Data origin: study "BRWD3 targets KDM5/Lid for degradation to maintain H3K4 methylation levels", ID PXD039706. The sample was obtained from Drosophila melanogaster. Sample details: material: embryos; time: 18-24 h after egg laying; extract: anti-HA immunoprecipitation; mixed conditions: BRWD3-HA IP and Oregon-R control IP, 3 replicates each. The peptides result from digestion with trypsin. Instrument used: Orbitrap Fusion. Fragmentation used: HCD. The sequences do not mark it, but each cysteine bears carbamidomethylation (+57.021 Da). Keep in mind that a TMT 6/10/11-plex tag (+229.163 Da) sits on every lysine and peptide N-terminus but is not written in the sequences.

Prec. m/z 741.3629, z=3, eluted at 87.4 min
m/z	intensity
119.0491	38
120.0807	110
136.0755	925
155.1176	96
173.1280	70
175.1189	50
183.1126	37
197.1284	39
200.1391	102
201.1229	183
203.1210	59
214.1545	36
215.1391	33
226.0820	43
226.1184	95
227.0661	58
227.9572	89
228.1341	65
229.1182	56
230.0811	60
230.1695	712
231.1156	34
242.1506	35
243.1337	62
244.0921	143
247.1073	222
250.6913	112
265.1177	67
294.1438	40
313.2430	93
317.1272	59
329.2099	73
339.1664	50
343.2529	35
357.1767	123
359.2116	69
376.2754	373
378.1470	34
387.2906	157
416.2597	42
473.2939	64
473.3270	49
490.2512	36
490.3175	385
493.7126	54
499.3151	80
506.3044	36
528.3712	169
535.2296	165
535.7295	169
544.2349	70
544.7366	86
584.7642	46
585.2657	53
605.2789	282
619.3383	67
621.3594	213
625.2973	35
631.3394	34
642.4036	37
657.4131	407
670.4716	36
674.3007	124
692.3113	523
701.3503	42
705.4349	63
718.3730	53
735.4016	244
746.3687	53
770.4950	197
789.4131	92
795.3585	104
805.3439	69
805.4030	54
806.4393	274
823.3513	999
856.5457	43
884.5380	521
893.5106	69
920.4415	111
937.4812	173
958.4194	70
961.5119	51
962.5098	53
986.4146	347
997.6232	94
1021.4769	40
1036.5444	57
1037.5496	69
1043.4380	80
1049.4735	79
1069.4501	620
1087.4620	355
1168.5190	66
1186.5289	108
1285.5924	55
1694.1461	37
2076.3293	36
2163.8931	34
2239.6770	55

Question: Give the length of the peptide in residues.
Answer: Residues: 15.

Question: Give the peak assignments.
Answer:
136.0755: imm. Y
173.1280: int(TV-CO)
183.1126: int(TV-H2O)
201.1229: int(TV)
203.1210: int(VM-CO)
230.1695: whole tag
231.1156: int(VM)
247.1073: int(YT-H2O)
265.1177: int(YT)
317.1272: int(MAN)
359.2116: b1
376.2754: y1
473.2939: y2-NH3
490.2512: b2
490.3175: y2
605.2789: b3
621.3594: y3
674.3007: b4-H2O
692.3113: b4
718.3730: y4-NH3
735.4016: y4
789.4131: y5-NH3
795.3585: a5
805.3439: b5-H2O
806.4393: y5
823.3513: b5
937.4812: y6
958.4194: a6
986.4146: b6
1036.5444: y7
1037.5496: y7 M+1
1069.4501: b7-H2O
1087.4620: b7
1168.5190: b8-H2O
1186.5289: b8
1285.5924: b9

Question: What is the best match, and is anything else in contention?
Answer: EMDSMYTVVMANMNK
How sure: confident, 99%

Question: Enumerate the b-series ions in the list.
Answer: b1, b2, b3, b4, b5, b6, b7, b8 and b9.